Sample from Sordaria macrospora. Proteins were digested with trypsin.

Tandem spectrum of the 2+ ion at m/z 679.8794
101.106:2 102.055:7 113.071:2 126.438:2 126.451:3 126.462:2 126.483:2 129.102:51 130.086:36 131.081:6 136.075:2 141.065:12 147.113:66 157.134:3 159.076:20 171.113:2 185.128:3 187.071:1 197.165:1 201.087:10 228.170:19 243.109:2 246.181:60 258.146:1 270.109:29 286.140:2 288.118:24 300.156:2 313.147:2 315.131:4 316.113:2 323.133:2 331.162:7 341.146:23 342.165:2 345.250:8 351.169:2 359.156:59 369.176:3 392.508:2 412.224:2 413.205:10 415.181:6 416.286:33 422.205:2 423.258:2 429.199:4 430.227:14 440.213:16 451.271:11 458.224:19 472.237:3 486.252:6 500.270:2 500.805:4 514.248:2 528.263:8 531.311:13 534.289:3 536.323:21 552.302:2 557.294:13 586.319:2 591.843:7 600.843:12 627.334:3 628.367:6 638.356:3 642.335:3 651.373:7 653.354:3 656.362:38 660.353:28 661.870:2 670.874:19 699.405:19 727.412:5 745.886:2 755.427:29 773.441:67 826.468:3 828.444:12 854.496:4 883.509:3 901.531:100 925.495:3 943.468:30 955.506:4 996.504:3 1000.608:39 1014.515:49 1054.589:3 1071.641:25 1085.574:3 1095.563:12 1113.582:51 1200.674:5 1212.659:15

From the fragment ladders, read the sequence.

The precursor is at m/z 679.8794, its charge is 2+, and its neutral mass is 1357.744 Da.

Reading from the C-terminal end, the y series starts at water plus a proton (19.018):
y1 147.113: +128.095 = K
y2 246.181: +99.068 = V
y3 345.250: +99.069 = V
y4 416.286: +71.036 = A
y5 531.311: +115.025 = D
y6 660.353: +129.042 = E
y7 773.441: +113.088 = L/I
y8 901.531: +128.090 = K
y9 1000.608: +99.077 = V
y10 1071.641: +71.033 = A
y11 1200.674: +129.033 = E
Difference between MH+ and the last y ion: 158.08 = tentatively A + S, or G + T, order unknown

From a start of one proton (1.007), the b ions read from the N-terminal end:
b2 159.076: +158.069 = tentatively A + S, or G + T, order unknown
b3 288.118: +129.042 = E
b4 359.156: +71.038 = A
b5 458.224: +99.068 = V
b6 586.319: +128.095 = K
b7 699.405: +113.086 = L/I
b8 828.444: +129.039 = E
b9 943.468: +115.024 = D
b10 1014.515: +71.047 = A
b11 1113.582: +99.067 = V
b12 1212.659: +99.077 = V
Gap from the last b ion to MH+ - H2O: 128.08 = K

Combined: [gap 158.069]EAVKLEDAVVK. These steps give only the mass of each gap. I and L are not distinguished.

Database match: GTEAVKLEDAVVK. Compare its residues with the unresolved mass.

158.069: GT, 158.069 by calculation
Whole peptide: calculated 1357.745 Da, measured 1357.744.

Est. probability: 99%
Peaks accounted for: 101.11 [immonium K], 102.06 [immonium E], 129.10 [y1-H2O], 130.09 [y1-NH3], 131.08 [a2], 141.07 [b2-H2O], 147.11 [y1], 159.08 [b2], 171.11 [int AV], 187.07 [int DA], 201.09 [int EA], 228.17 [y2-H2O], 246.18 [y2], 270.11 [b3-H2O], 286.14 [int DAV], 288.12 [b3], 300.16 [int EAV], 316.11 [int EDA], 331.16 [a4], 341.15 [b4-H2O], 345.25 [y3], 359.16 [b4], 415.18 [int EDAV], 416.29 [y4], 429.20 [int LEDA], 430.23 [a5], 440.21 [b5-H2O], 451.27 [y8²⁺], 458.22 [b5], 472.24 [b9²⁺], 486.25 [int KLED], 500.81 [y9²⁺], 531.31 [y5], 536.32 [y10²⁺], 557.29 [b11²⁺], 586.32 [b6], 591.84 [y11-H2O²⁺], 600.84 [y11²⁺], 651.37 [y12²⁺], 660.35 [y6], 670.87 [parent-H2O²⁺], 699.41 [b7], 755.43 [y7-H2O], 773.44 [y7], 828.44 [b8], 901.53 [y8], 943.47 [b9], 996.50 [b10-H2O], 1000.61 [y9], 1014.52 [b10], 1071.64 [y10], 1095.56 [b11-H2O], 1113.58 [b11], 1200.67 [y11], 1212.66 [b12]